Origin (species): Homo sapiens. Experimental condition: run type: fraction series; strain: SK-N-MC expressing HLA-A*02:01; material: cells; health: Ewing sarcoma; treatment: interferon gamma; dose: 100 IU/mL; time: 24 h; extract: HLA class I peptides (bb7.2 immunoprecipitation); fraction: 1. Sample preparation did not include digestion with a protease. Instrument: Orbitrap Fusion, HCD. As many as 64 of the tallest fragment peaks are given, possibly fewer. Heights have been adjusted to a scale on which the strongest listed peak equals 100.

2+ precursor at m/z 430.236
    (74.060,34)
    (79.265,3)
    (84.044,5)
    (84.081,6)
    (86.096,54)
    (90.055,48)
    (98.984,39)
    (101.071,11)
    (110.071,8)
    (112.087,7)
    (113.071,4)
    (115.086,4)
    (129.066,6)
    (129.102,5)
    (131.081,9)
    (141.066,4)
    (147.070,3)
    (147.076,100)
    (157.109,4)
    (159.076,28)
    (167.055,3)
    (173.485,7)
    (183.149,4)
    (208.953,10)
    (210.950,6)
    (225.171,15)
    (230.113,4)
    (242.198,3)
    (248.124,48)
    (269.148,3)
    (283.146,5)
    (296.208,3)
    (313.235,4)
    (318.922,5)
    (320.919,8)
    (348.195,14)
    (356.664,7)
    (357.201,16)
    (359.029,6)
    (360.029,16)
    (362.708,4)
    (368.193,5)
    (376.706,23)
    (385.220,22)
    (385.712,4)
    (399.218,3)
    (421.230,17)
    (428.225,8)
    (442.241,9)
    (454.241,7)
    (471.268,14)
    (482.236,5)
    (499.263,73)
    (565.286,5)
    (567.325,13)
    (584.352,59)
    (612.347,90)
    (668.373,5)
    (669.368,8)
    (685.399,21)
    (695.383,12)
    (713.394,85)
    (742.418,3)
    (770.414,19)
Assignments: 74.060 T immonium; 86.096 L/I immonium; 90.055 y1; 112.087 R-NH3 immonium; 129.066 y2-H2O; 131.081 int(TG-CO); 141.066 int(TG-H2O); 147.076 y2; 159.076 int(TG); 230.113 y3-H2O; 242.198 a2; 248.124 y3; 348.195 b7-H2O^2; 357.201 b7^2; 368.193 b3-NH3; 376.706 b8-H2O^2; 385.220 b3; 385.712 b8^2; 421.230 prec-H2O^2; 442.241 b4; 471.268 a5; 482.236 b5-NH3; 499.263 b5; 584.352 a6; 612.347 b6; 685.399 a7; 695.383 b7-H2O; 713.394 b7; 742.418 a8; 770.414 b8
Match: RIDGGITGA - 0.99
PTMs: none | Molecular formula: C35H62N12O13 | Intensity explained: 77% | Bonds covered: 6 of 8 | From protein: Chromodomain-helicase-DNA-binding protein 3 (CHD3, Q12873) | Protein's organism: Homo sapiens | Order not fixed by the main ion series: R1-D3